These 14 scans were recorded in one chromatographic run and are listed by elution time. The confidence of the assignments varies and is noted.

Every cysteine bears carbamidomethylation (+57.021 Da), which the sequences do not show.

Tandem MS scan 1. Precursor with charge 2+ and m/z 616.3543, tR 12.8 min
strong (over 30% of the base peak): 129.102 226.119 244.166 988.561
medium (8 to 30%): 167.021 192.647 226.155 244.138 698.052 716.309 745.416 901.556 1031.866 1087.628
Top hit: GSVSSSNKKLPK, fairly confident, 90%
Labelled peaks: y1-H2O at 129.102, b3-H2O at 226.119, y2-H2O at 226.155, y2 at 244.166, y8 at 901.556, b10 at 988.561, y10 at 1087.628

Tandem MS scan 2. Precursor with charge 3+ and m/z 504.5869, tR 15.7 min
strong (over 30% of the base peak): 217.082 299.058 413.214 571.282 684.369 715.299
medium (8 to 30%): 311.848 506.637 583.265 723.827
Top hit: DENKNNIIGTHEK, fairly confident, 90%
Labelled peaks: a2 at 217.082, y3 at 413.214, y5 at 571.282, y6 at 684.369, b6 at 715.299

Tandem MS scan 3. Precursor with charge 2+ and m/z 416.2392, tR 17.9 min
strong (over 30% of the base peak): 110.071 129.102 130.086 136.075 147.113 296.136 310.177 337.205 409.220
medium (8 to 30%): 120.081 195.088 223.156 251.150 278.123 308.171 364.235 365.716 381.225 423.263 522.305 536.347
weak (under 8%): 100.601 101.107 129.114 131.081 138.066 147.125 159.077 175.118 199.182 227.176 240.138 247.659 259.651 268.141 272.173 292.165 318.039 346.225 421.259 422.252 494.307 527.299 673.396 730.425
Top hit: LHGTLYK, tentative, 50%; alternatively LHGTIYK, tentative, 50%
Labelled peaks for the first candidate: Imm-K at 101.107, Imm-H at 110.071, y1-H2O at 129.102, y1-NH3 at 130.086, internal GT-CO at 131.081, Imm-Y at 136.075, y1 at 147.113, internal GT at 159.077, internal HG at 195.088, a2 at 223.156, b2 at 251.150, internal HGT-H2O at 278.123, y2-H2O at 292.165, internal HGT at 296.136, b3 at 308.171, y2 at 310.177, a4 at 381.225, b4 at 409.220, y3 at 423.263, a5 at 494.307, b5 at 522.305

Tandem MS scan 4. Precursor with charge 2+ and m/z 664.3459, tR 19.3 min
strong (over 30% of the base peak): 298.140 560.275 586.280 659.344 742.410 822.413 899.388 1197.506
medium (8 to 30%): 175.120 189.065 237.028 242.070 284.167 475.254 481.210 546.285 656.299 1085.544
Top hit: KNDLDPVAAQEK, fairly confident, 90%
Labelled peaks: y4 at 475.254, y5 at 546.285, b5 at 586.280, y7 at 742.410, y10 at 1085.544

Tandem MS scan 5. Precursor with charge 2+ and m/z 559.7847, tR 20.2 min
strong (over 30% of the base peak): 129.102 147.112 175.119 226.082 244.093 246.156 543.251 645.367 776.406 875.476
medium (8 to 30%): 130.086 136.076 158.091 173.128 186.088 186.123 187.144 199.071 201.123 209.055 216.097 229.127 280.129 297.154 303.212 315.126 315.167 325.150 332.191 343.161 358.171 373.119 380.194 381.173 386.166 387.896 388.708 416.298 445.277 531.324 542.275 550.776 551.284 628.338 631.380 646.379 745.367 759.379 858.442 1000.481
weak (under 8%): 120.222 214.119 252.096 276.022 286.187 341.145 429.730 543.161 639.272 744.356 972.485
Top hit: ENVMNDIKR, confident, 99%
Labelled peaks: y1-NH3 at 158.091, y1 at 175.119, internal NV-CO at 186.123, internal NV at 214.119, a2 at 216.097, b2-H2O at 226.082, b2 at 244.093, y2-NH3 at 286.187, y2 at 303.212, a3 at 315.167, b3-H2O at 325.150, b3 at 343.161, y6-NH3++ at 380.194, y6++ at 388.708, y3 at 416.298, y7-NH3++ at 429.730, y4 at 531.324, parent-H2O++ at 550.776, y5-NH3 at 628.338, y5 at 645.367, y6-NH3 at 759.379, y6 at 776.406, y7-NH3 at 858.442, y7 at 875.476, y8-NH3 at 972.485

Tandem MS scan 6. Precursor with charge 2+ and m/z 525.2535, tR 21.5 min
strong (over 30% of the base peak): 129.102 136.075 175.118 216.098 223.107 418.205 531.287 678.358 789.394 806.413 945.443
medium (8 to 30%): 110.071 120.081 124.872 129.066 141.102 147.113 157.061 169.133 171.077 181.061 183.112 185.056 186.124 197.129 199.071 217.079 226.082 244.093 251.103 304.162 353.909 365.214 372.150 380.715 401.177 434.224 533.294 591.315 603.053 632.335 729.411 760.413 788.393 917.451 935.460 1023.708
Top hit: NEQFLNER, confident, 99%
Labelled peaks: Imm-F at 120.081, y1 at 175.118, a2 at 216.098, b2-H2O at 226.082, b2 at 244.093, y2 at 304.162, b3 at 372.150, y3-NH3 at 401.177, y3 at 418.205, y4 at 531.287, y5 at 678.358, y6-NH3 at 789.394, y6 at 806.413, y7-H2O at 917.451, y7 at 935.460

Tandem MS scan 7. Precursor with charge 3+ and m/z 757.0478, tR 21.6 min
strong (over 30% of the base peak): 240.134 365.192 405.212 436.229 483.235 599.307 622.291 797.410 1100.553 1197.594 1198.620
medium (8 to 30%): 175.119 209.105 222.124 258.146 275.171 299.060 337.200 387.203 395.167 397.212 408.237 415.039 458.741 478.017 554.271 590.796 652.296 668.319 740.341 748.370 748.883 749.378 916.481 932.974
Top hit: EKFPSSPPTTPPSPAKTDEQK, fairly confident, 90%
Labelled peaks: b2-H2O at 240.134, b2 at 258.146, y2 at 275.171, b3-H2O at 387.203, b3 at 405.212, y8++ at 458.741, y11-NH3++ at 590.796, y11++ at 599.307, b13-H2O++ at 668.319, y6 at 748.370, y14++ at 748.883, y14++ isotope at 749.378, y15++ at 797.410, y8 at 916.481, y18++ at 932.974, y10 at 1100.553, y11 at 1197.594

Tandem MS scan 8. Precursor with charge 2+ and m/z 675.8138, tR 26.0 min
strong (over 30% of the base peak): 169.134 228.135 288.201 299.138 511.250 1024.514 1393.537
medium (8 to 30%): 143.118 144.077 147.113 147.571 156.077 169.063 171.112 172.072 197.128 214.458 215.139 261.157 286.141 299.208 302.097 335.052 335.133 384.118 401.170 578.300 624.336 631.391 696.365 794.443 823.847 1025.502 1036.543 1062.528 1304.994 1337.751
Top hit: YYDDAVISYNK, confident, 99%
Labelled peaks: y1 at 147.113, y2 at 261.157, internal DAV at 286.141, a2 at 299.138, internal DDA at 302.097, internal DDAV at 401.170, y4 at 511.250, y5 at 624.336, y7 at 794.443

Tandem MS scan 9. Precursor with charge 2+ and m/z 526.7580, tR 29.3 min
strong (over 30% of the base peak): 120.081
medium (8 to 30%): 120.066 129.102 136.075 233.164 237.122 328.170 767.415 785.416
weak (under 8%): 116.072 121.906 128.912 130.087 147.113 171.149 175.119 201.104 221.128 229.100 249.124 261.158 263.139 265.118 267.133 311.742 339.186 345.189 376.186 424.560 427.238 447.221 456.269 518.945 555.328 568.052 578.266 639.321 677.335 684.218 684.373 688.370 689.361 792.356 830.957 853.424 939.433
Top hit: IFDVMGENK, confident, 99%
Labelled peaks: Imm-F at 120.081, y1-H2O at 129.102, y1-NH3 at 130.087, y1 at 147.113, a2 at 233.164, b2 at 261.158, b3 at 376.186, y4 at 447.221, y5 at 578.266, y6 at 677.335, b7 at 792.356, y8 at 939.433

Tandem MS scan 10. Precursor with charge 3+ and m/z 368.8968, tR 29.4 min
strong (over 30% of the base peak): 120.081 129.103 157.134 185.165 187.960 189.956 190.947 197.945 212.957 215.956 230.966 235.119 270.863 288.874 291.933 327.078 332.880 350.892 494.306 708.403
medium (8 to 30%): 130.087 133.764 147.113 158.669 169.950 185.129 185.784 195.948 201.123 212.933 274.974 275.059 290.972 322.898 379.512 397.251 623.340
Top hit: unknown

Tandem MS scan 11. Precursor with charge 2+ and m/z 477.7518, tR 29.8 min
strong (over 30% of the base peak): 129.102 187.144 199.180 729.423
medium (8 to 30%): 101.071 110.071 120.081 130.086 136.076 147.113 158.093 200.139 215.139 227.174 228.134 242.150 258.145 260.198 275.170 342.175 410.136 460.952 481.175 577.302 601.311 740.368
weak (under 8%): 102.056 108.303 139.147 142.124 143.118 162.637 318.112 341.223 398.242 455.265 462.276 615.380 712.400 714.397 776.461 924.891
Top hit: TLYDMAIK, confident, 99%
Labelled peaks: y1-H2O at 129.102, y1-NH3 at 130.086, Imm-Y at 136.076, y1 at 147.113, a2 at 187.144, b2 at 215.139, y2 at 260.198, internal DMA at 318.112, internal YDM at 410.136, y4 at 462.276, internal YDMA at 481.175, y5 at 577.302, y6 at 740.368

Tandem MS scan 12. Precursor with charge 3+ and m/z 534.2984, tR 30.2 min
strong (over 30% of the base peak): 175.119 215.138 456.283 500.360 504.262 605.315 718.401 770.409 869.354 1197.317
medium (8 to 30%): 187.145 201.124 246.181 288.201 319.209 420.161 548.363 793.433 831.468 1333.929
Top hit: DKVIGQEIITEEVK, fairly confident, 90%
Labelled peaks: internal IT-CO at 187.145, internal IT at 215.138, y2 at 246.181, b4 at 456.283, y4 at 504.262, y5 at 605.315, y6 at 718.401, b7 at 770.409, y7 at 831.468

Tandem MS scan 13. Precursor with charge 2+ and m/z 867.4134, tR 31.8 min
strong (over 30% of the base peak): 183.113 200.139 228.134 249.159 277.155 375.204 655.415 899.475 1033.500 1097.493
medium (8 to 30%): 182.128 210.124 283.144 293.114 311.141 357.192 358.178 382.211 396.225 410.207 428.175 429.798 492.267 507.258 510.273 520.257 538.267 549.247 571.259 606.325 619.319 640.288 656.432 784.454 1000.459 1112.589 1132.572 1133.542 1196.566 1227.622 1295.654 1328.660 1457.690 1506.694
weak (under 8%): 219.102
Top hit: QVFYVPTNDVNM[Oxidation]YK, fairly confident, 90%
Labelled peaks: a2 at 200.139, b2-H2O at 210.124, b2 at 228.134, internal FY-CO at 283.144, internal FY at 311.141, b3-H2O at 357.192, b3-NH3 at 358.178, b3 at 375.204, internal VFY at 410.207, y4-CH4SO at 507.258, a4 at 510.273, b4-H2O at 520.257, b4 at 538.267, y9++ at 549.247, y4 at 571.259, y5-CH4SO at 606.325, b5-H2O at 619.319, y8 at 1000.459, y9-CH4SO at 1033.500, y9 at 1097.493, y10-CH4SO at 1132.572, y10 at 1196.566, y12 at 1506.694

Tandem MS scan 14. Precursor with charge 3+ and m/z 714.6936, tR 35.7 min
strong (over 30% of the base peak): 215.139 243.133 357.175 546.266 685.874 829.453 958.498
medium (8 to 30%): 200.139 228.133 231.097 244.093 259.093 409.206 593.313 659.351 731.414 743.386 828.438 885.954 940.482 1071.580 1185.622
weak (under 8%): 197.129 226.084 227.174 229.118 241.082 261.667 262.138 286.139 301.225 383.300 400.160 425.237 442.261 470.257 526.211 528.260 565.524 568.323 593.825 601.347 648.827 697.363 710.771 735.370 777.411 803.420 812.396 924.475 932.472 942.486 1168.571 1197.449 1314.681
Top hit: EELDGIDPSNIIDTTTRPR, fairly confident, 90%
Labelled peaks: a2 at 231.097, b2-H2O at 241.082, b2 at 259.093, internal LDG at 286.139, b5-H2O at 526.211, y10++ at 593.825, y12++ at 685.874, y6 at 731.414, y13++ at 743.386, y15++ at 828.438, y16++ at 885.954, y17++ at 942.486

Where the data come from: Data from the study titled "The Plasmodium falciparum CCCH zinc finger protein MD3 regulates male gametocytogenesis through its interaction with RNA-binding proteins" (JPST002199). Recorded for this sample: organism: Plasmodium falciparum. Proteins were proteolysed with trypsin. Fragmented by HCD.